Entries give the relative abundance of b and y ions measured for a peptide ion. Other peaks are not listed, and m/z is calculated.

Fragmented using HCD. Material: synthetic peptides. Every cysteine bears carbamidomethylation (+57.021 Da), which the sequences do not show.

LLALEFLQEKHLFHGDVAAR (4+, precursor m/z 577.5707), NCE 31
175.119	6	y1
227.175	35	b2
246.156	1	y2
298.213	11	b3
363.188	9	y7^2
416.262	5	y4
436.722	4	y8^2
493.264	4	y9^2
531.289	2	y5
540.958	8	y14^3
561.794	6	y10^2
588.310	13	y6
589.981	17	y15^3
625.841	7	y11^2
632.995	30	y16^3
670.690	28	y17^3
690.363	9	y12^2
694.369	100	y18^3
725.369	9	y7
732.064	20	y19^3
754.392	18	y13^2
810.934	13	y14^2
872.437	6	y8
884.468	16	y15^2
948.989	13	y16^2
1122.580	2	y10

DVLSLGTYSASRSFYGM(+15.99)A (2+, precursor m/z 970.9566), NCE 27
215.103	75	b2
237.090	38	y2
294.112	62	y3
328.187	61	b3
415.219	57	b4
457.175	48	y4
528.303	9	b5
585.324	12	b6
604.244	11	y5
686.372	12	b7
691.276	9	y6
847.377	19	y7
849.435	13	b8
863.909	13	y16^2
934.409	40	y8
1005.446	40	y9
1092.478	100	y10
1250.638	17	b12
1255.541	41	y11
1337.670	8	b13
1356.589	23	y12
1413.610	82	y13
1484.738	16	b14

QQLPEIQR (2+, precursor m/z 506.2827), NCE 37
175.119	14	y1
257.124	10	b2
303.178	5	y2
321.682	18	y5^2
370.208	3	b3
378.224	1	y6^2
416.262	20	y3
545.304	15	y4
642.357	100	y5
755.441	31	y6
883.500	2	y7

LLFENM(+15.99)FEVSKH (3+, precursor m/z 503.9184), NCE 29
156.077	39	y1
227.175	25	b2
284.172	4	y2
371.204	13	y3
373.695	1	y6^2
374.244	1	b3
447.213	3	y7^2
470.272	11	y4
503.286	1	b4
504.234	25	y8^2
568.756	16	y9^2
599.315	10	y5
617.329	2	b5
642.290	100	y10^2
698.832	22	y11^2
746.383	12	y6
764.365	1	b6
893.419	4	y7
1007.461	9	y8
1136.504	3	y9

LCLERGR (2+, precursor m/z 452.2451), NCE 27
175.119	24	y1
232.140	22	y2
259.146	2	y4^2
274.122	100	b2
315.688	26	y5^2
388.242	46	y3
395.703	67	y6^2
516.249	16	b4
517.284	11	y4
630.368	28	y5
672.350	9	b5
729.371	11	b6
790.399	8	y6

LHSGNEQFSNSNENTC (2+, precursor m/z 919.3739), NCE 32
179.048	100	y1
251.150	63	b2
280.096	84	y2
338.182	15	b3
394.139	19	y3
395.204	2	b4
509.247	16	b5
523.182	3	y4
557.749	1	b10^2
601.265	2	b11^2
637.225	2	y5
638.289	38	b6
658.287	2	b12^2
722.808	11	b13^2
724.257	5	y6
766.348	70	b7
830.353	8	b15^2
838.300	2	y7
913.416	72	b8
925.332	4	y8
1000.448	25	b9
1072.400	2	y9
1114.491	31	b10
1201.523	16	b11
1315.566	18	b12
1444.609	23	b13
1558.652	9	b14

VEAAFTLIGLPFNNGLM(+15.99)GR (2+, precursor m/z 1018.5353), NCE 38
175.119	37	y1
229.118	68	b2
232.140	30	y2
300.155	100	b3
371.193	57	b4
549.281	37	y5
619.309	23	b6
1021.488	90	y9
1191.594	58	y11
1304.678	28	y12

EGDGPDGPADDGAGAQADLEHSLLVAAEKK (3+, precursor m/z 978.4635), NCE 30
147.113	25	y1
187.071	6	b2
275.208	81	y2
302.098	9	b3
359.120	21	b4
404.250	23	y3
456.173	29	b5
475.287	45	y4
546.325	100	y5
548.330	29	y10^2
571.199	14	b6
612.851	6	y11^2
628.221	12	b7
645.393	38	y6
669.393	10	y12^2
725.274	5	b8
726.906	5	y13^2
758.477	33	y7
762.425	9	y14^2
796.311	8	b9
826.454	8	y15^2
861.973	11	y16^2
871.561	18	y8
890.484	33	y17^2
926.002	6	y18^2
954.513	41	y19^2
958.593	54	y9
1012.026	33	y20^2
1069.540	21	y21^2
1095.652	45	y10
1105.058	11	y22^2
1153.585	38	y23^2
1182.095	23	y24^2
1224.695	21	y11
1337.779	21	y12
1452.806	18	y13
1523.843	18	y14
1651.901	9	y15
1779.960	8	y17

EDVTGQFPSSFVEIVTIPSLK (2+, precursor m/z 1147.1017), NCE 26
245.077	3	b2
444.282	100	y4
557.366	4	y5
630.273	14	b6
658.413	18	y6
758.935	6	y14^2
777.341	43	b7
832.469	12	y15^2
870.566	4	y8
925.009	5	y17^2
975.533	12	y18^2
1245.745	4	y11
1516.862	55	y14
1663.931	13	y15

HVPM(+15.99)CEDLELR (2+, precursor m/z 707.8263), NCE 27
175.119	1	y1
237.135	75	b2
288.203	5	y2
530.330	4	y4
541.236	1	y8^2
589.763	49	y9^2
639.297	6	y10^2
645.357	1	y5
885.323	2	b7
934.430	3	y7
1081.465	1	y8
1127.450	2	b9
1178.518	100	y9
1277.586	2	y10

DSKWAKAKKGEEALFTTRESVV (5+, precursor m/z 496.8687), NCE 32
118.086	100	y1
166.084	3	b3^2
203.066	5	b2
217.155	3	y2
331.161	5	b3
453.574	4	b12^3
458.256	6	b8^2
477.253	30	b13^3
514.947	39	b14^3
517.241	9	b4
522.303	7	b9^2
526.293	4	y9^2
550.814	4	b10^2
563.970	9	b15^3
588.278	6	b5
589.330	7	y5
597.653	4	b16^3
615.336	8	b11^2
679.857	13	b12^2
683.369	7	b18^3
690.378	7	y6
715.375	38	b13^2
716.373	14	b6
717.392	10	y19^3
726.383	17	b19^3
755.394	43	b20^3
771.917	29	b14^2
791.426	5	y7
845.452	4	b15^2

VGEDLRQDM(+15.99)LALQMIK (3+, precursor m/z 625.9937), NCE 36
147.113	100	y1
157.097	50	b2
260.197	55	y2
391.237	45	y3
401.167	4	b4
457.222	9	b8^2
519.296	25	y4
530.740	5	b9^2
632.380	36	y5
703.417	39	y6
738.407	23	y12^2
795.921	9	y13^2
816.501	8	y7
860.442	14	y14^2
888.953	37	y15^2
913.437	24	b8
1060.473	7	b9
1244.594	6	b11

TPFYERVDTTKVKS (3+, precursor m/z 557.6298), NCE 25
106.050	4	y1
199.108	31	b2
234.145	10	y2
332.205	4	y6^2
333.213	4	y3
346.176	7	b3
504.743	9	b8^2
517.304	4	y9^2
581.825	12	y10^2
663.357	41	y11^2
669.838	4	b11^2
719.372	8	b12^2
736.891	100	y12^2
785.417	26	y13^2

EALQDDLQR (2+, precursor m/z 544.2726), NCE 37
175.119	38	y1
201.087	49	b2
266.148	1	y4^2
303.178	23	y2
314.171	3	b3
387.691	2	y6^2
416.262	65	y3
531.289	56	y4
646.315	100	y5
774.374	77	y6
887.458	27	y7
958.495	4	y8